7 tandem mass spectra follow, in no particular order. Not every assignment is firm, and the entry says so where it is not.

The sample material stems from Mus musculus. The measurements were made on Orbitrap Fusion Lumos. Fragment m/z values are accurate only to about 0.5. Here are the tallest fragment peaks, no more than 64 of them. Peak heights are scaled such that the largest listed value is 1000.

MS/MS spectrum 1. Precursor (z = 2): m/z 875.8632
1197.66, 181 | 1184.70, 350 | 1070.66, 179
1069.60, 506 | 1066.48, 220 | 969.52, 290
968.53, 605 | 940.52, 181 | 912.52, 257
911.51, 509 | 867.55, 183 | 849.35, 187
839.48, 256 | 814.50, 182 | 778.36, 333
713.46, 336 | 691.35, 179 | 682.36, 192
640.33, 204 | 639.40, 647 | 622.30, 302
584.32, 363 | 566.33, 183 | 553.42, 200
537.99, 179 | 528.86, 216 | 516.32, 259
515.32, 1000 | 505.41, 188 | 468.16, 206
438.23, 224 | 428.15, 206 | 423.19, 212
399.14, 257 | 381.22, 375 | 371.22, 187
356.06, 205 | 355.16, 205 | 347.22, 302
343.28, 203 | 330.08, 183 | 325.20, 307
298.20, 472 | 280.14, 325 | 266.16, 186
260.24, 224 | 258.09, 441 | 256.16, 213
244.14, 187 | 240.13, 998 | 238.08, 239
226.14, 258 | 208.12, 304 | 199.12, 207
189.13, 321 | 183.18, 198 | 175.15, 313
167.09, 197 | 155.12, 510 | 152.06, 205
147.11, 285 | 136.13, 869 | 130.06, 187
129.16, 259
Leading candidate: STS(+79.97)IDTGPTES(+79.97)PASLK (0.65); else STSIDT(+79.97)GPTES(+79.97)PASLK (0.10); else STS(+79.97)IDTGPT(+79.97)ESPASLK (0.10); else S(+79.97)TSIDTGPTES(+79.97)PASLK (0.05)
From protein: Intersectin-1 (Itsn1, Q9Z0R4) | Location: 969-984
Matched peaks, assuming the first:
1197.66, 181 ? | 1184.70, 350 y12-H3PO4 | 1070.66, 179 y11-H3PO4 iso1
1069.60, 506 y11-H3PO4 | 1066.48, 220 y10 | 969.52, 290 y10-H3PO4 iso1
968.53, 605 y10-H3PO4 | 940.52, 181 b9 | 912.52, 257 ?
911.51, 509 y9-H3PO4 | 867.55, 183 ? | 849.35, 187 ?
839.48, 256 b8 | 814.50, 182 y8-H3PO4 | 778.36, 333 ?
713.46, 336 y7-H3PO4 | 691.35, 179 ? | 682.36, 192 y6
640.33, 204 ? | 639.40, 647 ? | 622.30, 302 ?
584.32, 363 ? | 566.33, 183 ? | 553.42, 200 ?
537.99, 179 ? | 528.86, 216 ? | 516.32, 259 y5 iso1
515.32, 1000 y5 | 505.41, 188 y9^2+ | 468.16, 206 ?
438.23, 224 ? | 428.15, 206 ? | 423.19, 212 ?
399.14, 257 ? | 381.22, 375 ? | 371.22, 187 b4-H3PO4
356.06, 205 b3 | 355.16, 205 ? | 347.22, 302 y3
343.28, 203 ? | 330.08, 183 ? | 325.20, 307 ?
298.20, 472 ? | 280.14, 325 ? | 266.16, 186 ?
260.24, 224 y2 | 258.09, 441 b3-H3PO4 | 256.16, 213 ?
244.14, 187 ? | 240.13, 998 ? | 238.08, 239 ?
226.14, 258 ? | 208.12, 304 ? | 199.12, 207 ?
189.13, 321 b2 | 183.18, 198 ? | 175.15, 313 ?
167.09, 197 ? | 155.12, 510 ? | 152.06, 205 ?
147.11, 285 y1 | 136.13, 869 ? | 130.06, 187 ?
129.16, 259 y1-H2O

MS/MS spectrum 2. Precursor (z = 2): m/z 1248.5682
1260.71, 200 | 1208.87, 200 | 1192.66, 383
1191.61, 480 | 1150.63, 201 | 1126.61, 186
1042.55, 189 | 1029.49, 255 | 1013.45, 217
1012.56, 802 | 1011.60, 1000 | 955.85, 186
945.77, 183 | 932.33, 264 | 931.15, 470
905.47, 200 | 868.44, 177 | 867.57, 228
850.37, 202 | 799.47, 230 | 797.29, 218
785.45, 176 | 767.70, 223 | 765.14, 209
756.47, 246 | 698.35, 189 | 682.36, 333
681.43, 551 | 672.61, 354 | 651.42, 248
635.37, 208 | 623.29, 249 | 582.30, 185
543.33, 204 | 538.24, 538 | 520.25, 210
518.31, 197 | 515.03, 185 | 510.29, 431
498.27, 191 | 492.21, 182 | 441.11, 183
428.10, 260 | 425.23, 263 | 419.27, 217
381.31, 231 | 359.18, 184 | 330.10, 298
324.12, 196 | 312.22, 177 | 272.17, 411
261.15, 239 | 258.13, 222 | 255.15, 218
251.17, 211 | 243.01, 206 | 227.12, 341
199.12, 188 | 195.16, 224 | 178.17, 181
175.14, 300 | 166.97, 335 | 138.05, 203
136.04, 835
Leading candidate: LEPVS(+79.97)PPS(+79.97)PPHADPELELAPSR as its M+1 isotope (0.98)
From protein: Nuclear receptor corepressor 2 (Ncor2, Q9WU42) | Location: 145-166 | Order not shown by the fragments: P3-S5, P6-S8, P9-A12, P14-E15, L18-A19, P20-S21
Matched peaks:
1260.71, 200 ? | 1208.87, 200 ? | 1192.66, 383 ?
1191.61, 480 y21^2+ | 1150.63, 201 ? | 1126.61, 186 y10
1042.55, 189 ? | 1029.49, 255 ? | 1013.45, 217 ?
1012.56, 802 y9 iso1 | 1011.60, 1000 y9 | 955.85, 186 ?
945.77, 183 y17^2+ | 932.33, 264 ? | 931.15, 470 ?
905.47, 200 ? | 868.44, 177 ? | 867.57, 228 ?
850.37, 202 ? | 799.47, 230 ? | 797.29, 218 ?
785.45, 176 y7 | 767.70, 223 ? | 765.14, 209 y14^2+
756.47, 246 ? | 698.35, 189 ? | 682.36, 333 ?
681.43, 551 ? | 672.61, 354 y6 | 651.42, 248 ?
635.37, 208 ? | 623.29, 249 ? | 582.30, 185 ?
543.33, 204 y5 | 538.24, 538 ? | 520.25, 210 ?
518.31, 197 ? | 515.03, 185 ? | 510.29, 431 ?
498.27, 191 ? | 492.21, 182 ? | 441.11, 183 ?
428.10, 260 ? | 425.23, 263 ? | 419.27, 217 ?
381.31, 231 ? | 359.18, 184 y3 | 330.10, 298 ?
324.12, 196 ? | 312.22, 177 a3 | 272.17, 411 ?
261.15, 239 ? | 258.13, 222 ? | 255.15, 218 ?
251.17, 211 ? | 243.01, 206 b2 | 227.12, 341 ?
199.12, 188 ? | 195.16, 224 ? | 178.17, 181 ?
175.14, 300 y1 | 166.97, 335 ? | 138.05, 203 ?
136.04, 835 ?

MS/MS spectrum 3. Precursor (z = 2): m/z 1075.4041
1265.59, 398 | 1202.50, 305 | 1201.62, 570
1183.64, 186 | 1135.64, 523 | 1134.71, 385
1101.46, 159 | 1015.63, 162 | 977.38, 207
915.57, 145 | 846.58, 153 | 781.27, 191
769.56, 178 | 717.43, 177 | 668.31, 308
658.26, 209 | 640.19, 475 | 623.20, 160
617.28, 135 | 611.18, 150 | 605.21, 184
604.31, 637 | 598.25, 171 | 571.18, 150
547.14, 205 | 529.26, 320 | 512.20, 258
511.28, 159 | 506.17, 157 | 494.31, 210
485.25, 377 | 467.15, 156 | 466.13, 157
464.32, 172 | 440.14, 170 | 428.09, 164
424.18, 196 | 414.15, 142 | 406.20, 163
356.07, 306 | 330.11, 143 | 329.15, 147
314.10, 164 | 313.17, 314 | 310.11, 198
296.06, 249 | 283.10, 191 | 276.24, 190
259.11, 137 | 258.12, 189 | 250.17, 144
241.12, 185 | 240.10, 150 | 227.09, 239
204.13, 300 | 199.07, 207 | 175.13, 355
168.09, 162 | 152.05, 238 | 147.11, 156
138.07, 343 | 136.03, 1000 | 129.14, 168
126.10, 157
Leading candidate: unidentified

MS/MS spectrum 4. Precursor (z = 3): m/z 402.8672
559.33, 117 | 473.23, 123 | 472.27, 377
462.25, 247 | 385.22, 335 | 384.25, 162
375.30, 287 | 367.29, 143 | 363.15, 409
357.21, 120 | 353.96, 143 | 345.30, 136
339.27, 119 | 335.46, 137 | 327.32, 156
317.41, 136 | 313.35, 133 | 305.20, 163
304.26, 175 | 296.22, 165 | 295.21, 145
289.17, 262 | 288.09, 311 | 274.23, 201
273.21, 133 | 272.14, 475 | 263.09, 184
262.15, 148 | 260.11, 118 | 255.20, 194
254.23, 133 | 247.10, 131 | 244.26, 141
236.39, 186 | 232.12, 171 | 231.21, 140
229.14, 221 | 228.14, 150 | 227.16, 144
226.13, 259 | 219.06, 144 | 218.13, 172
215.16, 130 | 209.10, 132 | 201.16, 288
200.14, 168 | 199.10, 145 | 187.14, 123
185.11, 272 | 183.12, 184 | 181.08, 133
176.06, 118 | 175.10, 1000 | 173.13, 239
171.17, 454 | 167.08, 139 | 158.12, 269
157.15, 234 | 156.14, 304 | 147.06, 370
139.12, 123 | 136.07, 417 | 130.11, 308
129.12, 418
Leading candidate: KPSPS(+79.97)ASPTVR (0.40); else KPS(+79.97)PSASPTVR (0.40); else KPSPSAS(+79.97)PTVR (0.20)
From protein: MICAL-like protein 1 (Micall1, Q8BGT6) | Location: 645-655
Matched peaks, assuming the first:
559.33, 117 y5 | 473.23, 123 y4 iso1 | 472.27, 377 y4
462.25, 247 ? | 385.22, 335 ? | 384.25, 162 ?
375.30, 287 y3 | 367.29, 143 ? | 363.15, 409 ?
357.21, 120 y3-H2O | 353.96, 143 ? | 345.30, 136 ?
339.27, 119 ? | 335.46, 137 ? | 327.32, 156 ?
317.41, 136 ? | 313.35, 133 ? | 305.20, 163 ?
304.26, 175 ? | 296.22, 165 ? | 295.21, 145 b3-H2O
289.17, 262 ? | 288.09, 311 ? | 274.23, 201 y2
273.21, 133 ? | 272.14, 475 ? | 263.09, 184 ?
262.15, 148 ? | 260.11, 118 ? | 255.20, 194 ?
254.23, 133 ? | 247.10, 131 ? | 244.26, 141 ?
236.39, 186 ? | 232.12, 171 ? | 231.21, 140 ?
229.14, 221 ? | 228.14, 150 ? | 227.16, 144 ?
226.13, 259 b2 | 219.06, 144 ? | 218.13, 172 ?
215.16, 130 ? | 209.10, 132 b2-NH3 | 201.16, 288 ?
200.14, 168 ? | 199.10, 145 ? | 187.14, 123 ?
185.11, 272 ? | 183.12, 184 ? | 181.08, 133 ?
176.06, 118 ? | 175.10, 1000 y1 | 173.13, 239 ?
171.17, 454 ? | 167.08, 139 ? | 158.12, 269 y1-NH3
157.15, 234 ? | 156.14, 304 ? | 147.06, 370 ?
139.12, 123 ? | 136.07, 417 ? | 130.11, 308 ?
129.12, 418 ?

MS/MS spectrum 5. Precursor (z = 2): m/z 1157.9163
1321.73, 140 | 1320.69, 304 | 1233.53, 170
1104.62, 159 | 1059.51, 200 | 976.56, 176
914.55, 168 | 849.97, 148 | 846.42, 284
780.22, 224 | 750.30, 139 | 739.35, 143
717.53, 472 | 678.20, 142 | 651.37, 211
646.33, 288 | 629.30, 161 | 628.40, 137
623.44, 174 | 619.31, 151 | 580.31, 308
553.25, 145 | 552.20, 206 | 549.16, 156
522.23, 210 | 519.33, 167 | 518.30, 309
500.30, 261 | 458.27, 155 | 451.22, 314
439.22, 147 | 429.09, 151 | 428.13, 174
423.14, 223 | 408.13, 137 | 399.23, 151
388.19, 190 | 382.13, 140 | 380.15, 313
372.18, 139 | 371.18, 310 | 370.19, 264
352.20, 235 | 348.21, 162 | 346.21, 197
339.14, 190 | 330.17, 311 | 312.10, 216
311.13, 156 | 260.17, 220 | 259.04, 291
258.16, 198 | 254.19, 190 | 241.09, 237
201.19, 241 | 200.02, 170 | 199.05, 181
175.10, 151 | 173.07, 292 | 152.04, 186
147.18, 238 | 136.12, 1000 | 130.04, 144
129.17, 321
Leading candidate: no confident match

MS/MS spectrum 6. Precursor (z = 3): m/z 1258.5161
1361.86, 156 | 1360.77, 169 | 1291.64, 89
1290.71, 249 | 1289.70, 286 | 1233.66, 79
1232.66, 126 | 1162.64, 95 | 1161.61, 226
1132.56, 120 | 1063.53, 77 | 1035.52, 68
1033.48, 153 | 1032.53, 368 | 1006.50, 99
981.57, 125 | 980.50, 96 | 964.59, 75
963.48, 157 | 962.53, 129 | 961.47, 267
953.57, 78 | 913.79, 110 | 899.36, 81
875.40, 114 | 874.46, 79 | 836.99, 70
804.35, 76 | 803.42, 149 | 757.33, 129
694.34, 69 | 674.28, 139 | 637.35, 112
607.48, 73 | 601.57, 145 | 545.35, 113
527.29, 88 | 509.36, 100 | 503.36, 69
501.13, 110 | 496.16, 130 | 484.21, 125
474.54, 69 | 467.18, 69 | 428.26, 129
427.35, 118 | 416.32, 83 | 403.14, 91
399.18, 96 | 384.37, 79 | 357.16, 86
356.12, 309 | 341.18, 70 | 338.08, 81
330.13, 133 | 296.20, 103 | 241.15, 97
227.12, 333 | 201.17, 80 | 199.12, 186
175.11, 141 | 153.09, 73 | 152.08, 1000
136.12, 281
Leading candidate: no confident match

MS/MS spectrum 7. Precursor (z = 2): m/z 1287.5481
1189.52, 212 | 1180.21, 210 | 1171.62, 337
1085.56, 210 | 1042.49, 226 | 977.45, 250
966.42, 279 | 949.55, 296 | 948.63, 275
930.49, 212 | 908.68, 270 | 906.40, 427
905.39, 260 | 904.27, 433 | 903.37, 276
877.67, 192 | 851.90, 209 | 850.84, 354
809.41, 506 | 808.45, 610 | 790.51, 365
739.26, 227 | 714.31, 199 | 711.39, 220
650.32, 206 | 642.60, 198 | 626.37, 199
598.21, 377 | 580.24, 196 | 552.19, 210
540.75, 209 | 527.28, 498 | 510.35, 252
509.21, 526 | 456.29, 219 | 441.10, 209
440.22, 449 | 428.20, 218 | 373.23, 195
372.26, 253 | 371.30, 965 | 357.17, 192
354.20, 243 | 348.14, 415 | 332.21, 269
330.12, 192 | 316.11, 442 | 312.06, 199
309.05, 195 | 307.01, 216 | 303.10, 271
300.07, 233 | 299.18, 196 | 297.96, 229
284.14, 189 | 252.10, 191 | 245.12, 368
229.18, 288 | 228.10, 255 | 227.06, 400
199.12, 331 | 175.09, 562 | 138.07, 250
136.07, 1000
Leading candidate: no confident match